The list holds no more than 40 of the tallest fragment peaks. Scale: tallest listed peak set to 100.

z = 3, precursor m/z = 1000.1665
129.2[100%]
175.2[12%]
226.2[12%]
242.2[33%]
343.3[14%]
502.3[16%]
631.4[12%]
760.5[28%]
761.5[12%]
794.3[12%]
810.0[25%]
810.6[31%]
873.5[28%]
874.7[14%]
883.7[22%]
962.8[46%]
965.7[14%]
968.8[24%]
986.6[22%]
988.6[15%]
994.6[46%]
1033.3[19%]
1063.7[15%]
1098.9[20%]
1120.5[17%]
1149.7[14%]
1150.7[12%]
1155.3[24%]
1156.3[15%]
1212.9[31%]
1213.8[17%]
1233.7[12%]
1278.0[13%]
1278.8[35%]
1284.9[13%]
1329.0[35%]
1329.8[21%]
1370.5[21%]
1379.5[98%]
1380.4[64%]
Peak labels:
175.2,y(1)
502.3,y(4)
631.4,y(5)
760.5,y(6)
873.5,y(7)
986.6,y(8)
1149.7,y(9)
1278.8,y(10)
810.0,y(13) 2+
883.7,y(14) 2+
968.8,y(16) 2+
1033.3,y(17) 2+
1098.9,y(18) 2+
1155.3,y(19) 2+
1212.9,y(20) 2+
1278.0,y(21) 2+
1329.0,y(22) 2+
1379.5,y(23) 2+
962.8,y(24) 3+
242.2,b(2)
343.3,b(3)
1233.7,b(11)
1284.9,b(22) 2+
1370.5,y(23)-H2O 2+
1063.7,b(18) 2+ or b(9)
1120.5,b(10) or b(19) 2+
994.6,parent-H2O 3+
874.7,y(7) M+1
1150.7,y(9) M+1
Match: IKTTMDLMEGIFPKDEYLLEEAQQR, 0.99
Modified residues: none | Calculated monoisotopic mass: 2997.4827 Da | Explained intensity: 70% | Source protein: Protein Shroom2 (Shroom2, A2ALU4) | Position in protein: 1208-1232 | Organism: Mus musculus | Observed mass: 2997.478 Da | Residues whose order the peaks leave open: G10-I11, P13-D15

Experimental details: organism=Mus musculus. Nuclear extracts, anti-FLAG M2 magnetic bead IP, on-bead trypsin/LysC digestion, C18 StageTip desalting; nano-LC on 50 cm C18 column, 100 min gradient, Orbitrap Fusion with HCD fragmentation and ion trap MS2; label-free quantification. Conditions of this sample: strain: TX1072 female embryonic stem cell line or derived clone; material: embryonic stem cell nuclear extract; extract: anti-FLAG immunoprecipitation, on-bead digest. The protease used was trypsin. Fragmentation by HCD; spectra measured on Orbitrap Fusion. Low-resolution MS/MS; allow 0.5 m/z on fragment masses.